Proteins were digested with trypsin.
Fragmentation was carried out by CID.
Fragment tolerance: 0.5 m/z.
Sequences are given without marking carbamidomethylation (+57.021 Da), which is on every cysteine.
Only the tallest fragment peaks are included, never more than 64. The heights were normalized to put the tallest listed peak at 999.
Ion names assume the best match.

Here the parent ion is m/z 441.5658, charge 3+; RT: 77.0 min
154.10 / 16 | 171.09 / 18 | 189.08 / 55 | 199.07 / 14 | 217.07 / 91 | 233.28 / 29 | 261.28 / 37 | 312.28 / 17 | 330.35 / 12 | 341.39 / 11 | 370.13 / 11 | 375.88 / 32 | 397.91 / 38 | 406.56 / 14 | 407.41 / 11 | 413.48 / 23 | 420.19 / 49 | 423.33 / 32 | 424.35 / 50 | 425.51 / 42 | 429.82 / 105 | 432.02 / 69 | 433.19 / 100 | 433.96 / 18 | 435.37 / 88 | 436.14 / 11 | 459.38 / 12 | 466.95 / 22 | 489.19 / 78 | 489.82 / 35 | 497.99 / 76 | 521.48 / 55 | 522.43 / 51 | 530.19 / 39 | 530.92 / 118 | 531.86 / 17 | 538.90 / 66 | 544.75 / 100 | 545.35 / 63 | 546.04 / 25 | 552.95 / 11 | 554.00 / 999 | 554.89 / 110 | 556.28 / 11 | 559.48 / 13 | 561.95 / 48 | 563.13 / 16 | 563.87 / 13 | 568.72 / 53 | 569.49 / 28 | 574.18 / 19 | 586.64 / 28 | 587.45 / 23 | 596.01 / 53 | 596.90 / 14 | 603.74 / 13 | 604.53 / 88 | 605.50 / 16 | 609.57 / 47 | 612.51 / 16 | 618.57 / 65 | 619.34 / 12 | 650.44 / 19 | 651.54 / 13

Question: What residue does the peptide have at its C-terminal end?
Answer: Lysine, symbol K.

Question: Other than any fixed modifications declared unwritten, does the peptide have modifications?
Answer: No modification to report.

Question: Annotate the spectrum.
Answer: 521.48 = y4; 432.02 = y7^2 +IVE; 554.00 = y9^2 +ED; 618.57 = y10^2 +E; 217.07 = b2 +SE; 544.75 = y9-H2O^2; 189.08 = a2; 433.19 = a4

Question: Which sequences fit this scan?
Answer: SEEDIVEFVKK
Conf.: confident, 99%